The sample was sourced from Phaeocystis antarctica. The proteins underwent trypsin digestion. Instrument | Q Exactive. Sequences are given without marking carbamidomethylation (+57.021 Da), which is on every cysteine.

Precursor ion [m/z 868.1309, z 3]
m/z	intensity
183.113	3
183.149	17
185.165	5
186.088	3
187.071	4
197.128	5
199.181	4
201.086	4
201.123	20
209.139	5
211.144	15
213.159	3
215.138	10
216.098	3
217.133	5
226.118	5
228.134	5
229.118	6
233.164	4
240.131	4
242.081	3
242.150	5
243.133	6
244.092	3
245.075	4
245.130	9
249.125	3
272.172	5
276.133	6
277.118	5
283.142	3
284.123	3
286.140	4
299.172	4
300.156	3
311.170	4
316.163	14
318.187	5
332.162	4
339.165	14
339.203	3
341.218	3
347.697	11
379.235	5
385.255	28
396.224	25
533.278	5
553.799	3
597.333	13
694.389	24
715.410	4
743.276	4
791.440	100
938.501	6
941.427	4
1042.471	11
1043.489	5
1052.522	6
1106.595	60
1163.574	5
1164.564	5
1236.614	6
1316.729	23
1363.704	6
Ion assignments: 183.113 -> b2-H2O | 183.149 -> internal LP-CO | 185.165 -> internal IV-CO | 197.128 -> internal TL-H2O | 201.086 -> internal EA | 201.123 -> b2 | 211.144 -> internal LP | 213.159 -> internal IV | 215.138 -> internal TL | 216.098 -> internal NT | 217.133 -> internal FP-CO | 229.118 -> internal DI | 244.092 -> internal EN | 245.075 -> internal DE | 245.130 -> internal FP | 272.172 -> y2 | 299.172 -> y5 2+ | 316.163 -> internal PAF | 347.697 -> y6 2+ | 379.235 -> internal PLPA | 385.255 -> y3 | 396.224 -> y7 2+ | 553.799 -> y10 2+ | 597.333 -> y5 | 694.389 -> y6 | 715.410 -> y13 2+ | 791.440 -> y7 | 938.501 -> y8 | 941.427 -> b9-H2O | 1042.471 -> b10-H2O | 1106.595 -> y10 | 1316.729 -> y12
Sequence: SIVDENTEATLLPLPAFPPPDIPR 90%
Modifications: none
Molecular formula: C119H188N28O37
Monoisotopic mass: 2601.3690 Da
Explained intensity: 75%
Bonds covered: 10 of 23
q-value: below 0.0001
Source protein: PDIA6-like C-terminal thioredoxin-like domain-containing protein (PANT1444_LOCUS13786, A0A7S0EVV5)
Position in protein: 179-202
Precursor neutral mass: 2601.371 Da